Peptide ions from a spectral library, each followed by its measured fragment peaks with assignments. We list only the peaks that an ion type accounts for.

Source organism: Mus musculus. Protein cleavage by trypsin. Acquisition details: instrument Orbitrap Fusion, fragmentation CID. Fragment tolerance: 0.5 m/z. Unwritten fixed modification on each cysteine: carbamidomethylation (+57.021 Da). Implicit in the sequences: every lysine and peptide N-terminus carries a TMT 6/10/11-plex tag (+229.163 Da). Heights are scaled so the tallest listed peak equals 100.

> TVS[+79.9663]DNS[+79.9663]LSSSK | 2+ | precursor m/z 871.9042
(376.47 2) [y1]
(430.35 3) [b2]
(463.40 2) [y2]
(614.47 3) [b4-H3PO4]
(637.48 3) [y4]
(822.97 100) [p-H3PO4²⁺]
(862.97 9) [p-H2O²⁺]
(1008.62 2) [b7-H3PO4]
(1031.55 3) [y7]
Reliability: high
Not ruled out: T[+79.9663]VSDNS[+79.9663]LSSSK (very low)